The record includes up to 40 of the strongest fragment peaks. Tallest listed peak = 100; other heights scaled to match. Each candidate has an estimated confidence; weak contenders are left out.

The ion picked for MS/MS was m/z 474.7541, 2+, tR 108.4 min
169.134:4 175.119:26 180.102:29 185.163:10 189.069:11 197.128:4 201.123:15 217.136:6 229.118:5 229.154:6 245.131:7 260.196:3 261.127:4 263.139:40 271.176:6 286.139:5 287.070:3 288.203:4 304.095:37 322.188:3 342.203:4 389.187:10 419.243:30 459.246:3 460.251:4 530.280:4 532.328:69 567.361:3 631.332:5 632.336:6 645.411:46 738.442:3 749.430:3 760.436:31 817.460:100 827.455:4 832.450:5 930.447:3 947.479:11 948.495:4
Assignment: MGDILMLR
Reliability: 0.99
Other candidates: -
Modifications: none
Chemical formula: C40H73N11O11S2
Theoretical neutral mass: 947.4932 Da
Mass error: +0.4 ppm
Explained intensity: 71%
Backbone bonds with an ion: 7 of 7
Residues the ladder does not order: none
Annotation:
y1+	175.119
b2+	189.069
internal DI-CO	201.123
internal LM-CO	217.136
internal DI	229.118
internal LM	245.131
y2-NH3+	271.176
internal GDI	286.139
y2+	288.203
b3+	304.095
internal DIL	342.203
y3+	419.243
y4+	532.328
y5+	645.411
y6+	760.436
y7+	817.460
parent+	948.495

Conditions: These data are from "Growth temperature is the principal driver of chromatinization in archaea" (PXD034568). Sample conditions: organism: Methanomassiliicoccus luminyensis; strain: DSM 25720; material: cells; extract: whole cell extract; time: 10 days growth. The sample was digested using trypsin. Tandem mass spectra were obtained on Q Exactive by means of HCD fragmentation.